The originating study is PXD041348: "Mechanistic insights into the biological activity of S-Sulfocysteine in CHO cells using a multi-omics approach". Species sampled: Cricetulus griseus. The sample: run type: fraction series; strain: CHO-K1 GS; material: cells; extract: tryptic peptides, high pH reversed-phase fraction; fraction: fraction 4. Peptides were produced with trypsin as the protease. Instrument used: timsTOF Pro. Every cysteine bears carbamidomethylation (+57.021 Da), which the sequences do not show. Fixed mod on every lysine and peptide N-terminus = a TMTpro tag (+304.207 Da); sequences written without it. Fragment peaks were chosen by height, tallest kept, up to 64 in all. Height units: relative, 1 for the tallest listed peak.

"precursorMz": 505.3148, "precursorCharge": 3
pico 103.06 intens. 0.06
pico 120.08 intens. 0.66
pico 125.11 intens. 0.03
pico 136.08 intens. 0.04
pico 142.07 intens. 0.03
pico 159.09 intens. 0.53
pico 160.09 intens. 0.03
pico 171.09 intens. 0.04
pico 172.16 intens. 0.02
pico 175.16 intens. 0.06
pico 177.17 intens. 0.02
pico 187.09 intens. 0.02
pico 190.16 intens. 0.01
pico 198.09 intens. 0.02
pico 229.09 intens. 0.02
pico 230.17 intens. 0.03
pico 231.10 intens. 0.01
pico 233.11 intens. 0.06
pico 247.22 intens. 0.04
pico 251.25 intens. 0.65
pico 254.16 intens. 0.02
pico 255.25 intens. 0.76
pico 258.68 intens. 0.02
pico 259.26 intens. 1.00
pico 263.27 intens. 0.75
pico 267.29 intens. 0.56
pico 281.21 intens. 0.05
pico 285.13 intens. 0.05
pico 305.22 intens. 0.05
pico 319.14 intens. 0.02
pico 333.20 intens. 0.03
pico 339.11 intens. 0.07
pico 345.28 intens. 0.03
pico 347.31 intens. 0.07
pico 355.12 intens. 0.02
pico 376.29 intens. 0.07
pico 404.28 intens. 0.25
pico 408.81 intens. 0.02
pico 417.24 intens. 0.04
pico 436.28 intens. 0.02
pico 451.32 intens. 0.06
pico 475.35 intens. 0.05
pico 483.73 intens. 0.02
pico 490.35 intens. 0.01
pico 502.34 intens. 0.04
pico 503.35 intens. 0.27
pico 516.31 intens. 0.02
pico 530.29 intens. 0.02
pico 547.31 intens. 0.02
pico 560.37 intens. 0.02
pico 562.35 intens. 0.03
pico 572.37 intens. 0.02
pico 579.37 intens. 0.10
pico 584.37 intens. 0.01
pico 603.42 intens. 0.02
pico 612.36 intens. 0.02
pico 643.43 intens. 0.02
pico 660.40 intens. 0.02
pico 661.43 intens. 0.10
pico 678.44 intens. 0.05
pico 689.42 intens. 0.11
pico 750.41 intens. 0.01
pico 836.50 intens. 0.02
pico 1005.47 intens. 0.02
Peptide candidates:
1) VVWFVQK [secure]
PTMs: only the fixed ones; Calculated mass: 1512.9314 Da; Bond coverage: 6 of 6; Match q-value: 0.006
Explained peaks:
- imm(F), 120.08
- imm(W), 159.09
- b2, 503.35
- b1, 404.28
- b3, 689.42
- a3, 661.43
- y2, 579.37
- a1, 376.29
- y1, 451.32
- a2, 475.35
- y3, 678.44
- y2-NH3, 562.35
- b4, 836.50